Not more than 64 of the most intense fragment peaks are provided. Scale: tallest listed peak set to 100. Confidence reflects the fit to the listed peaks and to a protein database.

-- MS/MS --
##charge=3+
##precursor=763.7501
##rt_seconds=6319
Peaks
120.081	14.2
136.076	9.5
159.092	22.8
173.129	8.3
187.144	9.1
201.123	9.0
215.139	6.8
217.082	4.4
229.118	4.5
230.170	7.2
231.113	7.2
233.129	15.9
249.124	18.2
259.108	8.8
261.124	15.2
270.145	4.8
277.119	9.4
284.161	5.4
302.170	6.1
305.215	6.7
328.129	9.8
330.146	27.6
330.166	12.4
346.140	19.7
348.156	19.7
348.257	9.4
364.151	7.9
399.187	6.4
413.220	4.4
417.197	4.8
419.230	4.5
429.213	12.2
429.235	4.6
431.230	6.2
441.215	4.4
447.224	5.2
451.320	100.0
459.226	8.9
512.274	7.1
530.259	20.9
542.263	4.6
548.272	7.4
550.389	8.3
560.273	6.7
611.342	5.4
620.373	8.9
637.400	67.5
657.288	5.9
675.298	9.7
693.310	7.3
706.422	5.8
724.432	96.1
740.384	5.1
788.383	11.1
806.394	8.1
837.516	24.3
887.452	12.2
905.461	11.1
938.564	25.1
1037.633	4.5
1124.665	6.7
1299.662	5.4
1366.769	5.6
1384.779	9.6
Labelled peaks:
  451.320 y1 +K[+304.2071]
  637.400 y2 +W
  724.432 y3 +S
  837.516 y4 +L
  938.564 y5 +T
  1037.633 y6 +V
  1124.665 y7 +S
  1384.779 y9 +PY
  277.119 b2 +EF
  364.151 b3 +S
  693.310 b6 +ITD
  806.394 b7 +L
  905.461 b8 +V
  620.373 y2-NH3
  706.422 y3-H2O
  1366.769 y9-H2O
  259.108 b2-H2O
  346.140 b3-H2O
  459.226 b4-H2O
  560.273 b5-H2O
  675.298 b6-H2O
  788.383 b7-H2O
  887.452 b8-H2O
  249.124 a2
  173.129 internal-SI-CO
  187.144 internal-IT-CO
  201.123 internal-SI
  215.139 internal-IT
  217.082 internal-TD
  229.118 internal-DL
  233.129 internal-PY-CO
  261.124 internal-PY
  284.161 internal-SIT-H2O
  302.170 internal-SIT
  330.146 internal-PYS-H2O
  330.166 internal-ITD
  348.156 internal-PYS
  417.197 internal-SITD
  429.235 internal-TDLV
  447.224 internal-VPYS
  548.272 internal-PYSVT
  120.081 immonium F
  136.076 immonium Y
  159.092 immonium W
  305.215 whole tag
Possible sequences:
#1 EFSITDLVPYSVTLSWK[+304.2071], probability 99%
Molecular formula: C102[13C]7H166N20[15N]2O31
Share of listed intensity explained: 84%
Bonds covered: 12 of 16
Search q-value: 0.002
Precursor neutral mass: 2288.228 Da

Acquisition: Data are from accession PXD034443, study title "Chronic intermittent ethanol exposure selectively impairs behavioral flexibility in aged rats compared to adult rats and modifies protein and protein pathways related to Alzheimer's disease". Source organism: Rattus norvegicus. Conditions of this sample: material: hippocampus; time: young adult (8 weeks old at start); tmt mix: ethanol gavage and water gavage rats; fraction: 12. Protein cleavage by trypsin. Mass spectrometer: Q Exactive HF.